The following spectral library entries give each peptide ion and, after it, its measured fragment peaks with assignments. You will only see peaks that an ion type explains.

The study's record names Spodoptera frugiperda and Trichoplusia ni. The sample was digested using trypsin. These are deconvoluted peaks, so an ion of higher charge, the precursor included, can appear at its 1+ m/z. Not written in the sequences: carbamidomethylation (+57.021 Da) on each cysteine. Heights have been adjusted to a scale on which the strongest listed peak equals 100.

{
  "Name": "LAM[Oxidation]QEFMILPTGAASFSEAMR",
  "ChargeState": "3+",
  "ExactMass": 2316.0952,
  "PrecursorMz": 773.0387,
  "mass": [120.08,171.11,175.12,199.11,211.14,238.12,256.13,327.17,377.20,589.27,593.28,669.33,736.34,740.35,803.38,827.37,867.37,898.41,969.45,1026.47,1093.54,1127.52,1206.56,1224.57],
  "height": [3,7,3,3,3,6,2,3,3,3,7,2,8,9,2,28,28,24,6,31,2,21,14,100],
  "ion": ["immonium F","internal PT-CO","y1","internal PT","internal LP","internal PTG-H2O","internal PTG","internal PTGA","y3","b5","y5","y13++","b6","y6","b7-CH4SO","y7","b7","y8","y9","y10","b9","y11","y12-H2O","y12"]
}
How sure: 99%

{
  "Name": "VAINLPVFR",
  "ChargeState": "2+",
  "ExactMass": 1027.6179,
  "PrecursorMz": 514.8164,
  "mass": [143.12,157.13,169.13,171.11,175.12,185.13,197.13,200.14,228.13,259.66,284.20,299.17,305.16,322.19,341.22,381.21,398.24,412.26,421.25,501.29,518.31,631.39,728.41,745.44,841.50,858.52,929.56],
  "height": [17,5,2,23,7,2,2,3,19,2,2,9,1,2,2,2,7,2,2,8,95,29,7,100,2,50,29],
  "ion": ["a2","internal AI-CO","internal PV-CO","b2","y1","internal AI","internal PV","internal IN-CO","internal IN","y4++","b3","internal AIN","y2-NH3","y2","internal INL","b4-NH3","b4","internal AINL","y3","y4-NH3","y4","y5","y6-NH3","y6","y7-NH3","y7","y8"]
}
How sure: 99%

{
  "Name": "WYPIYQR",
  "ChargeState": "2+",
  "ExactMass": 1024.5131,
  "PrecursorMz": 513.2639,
  "mass": [136.08,159.09,175.12,183.15,211.15,303.18,322.16,350.15,449.21,466.24,579.33,659.35,676.38,839.44],
  "height": [1,5,4,5,3,1,26,1,2,13,8,4,100,8],
  "ion": ["immonium Y","immonium W","y1","internal PI-CO","internal PI","y2","a2","b2","y3-NH3","y3","y4","y5-NH3","y5","y6"]
}
How sure: 99%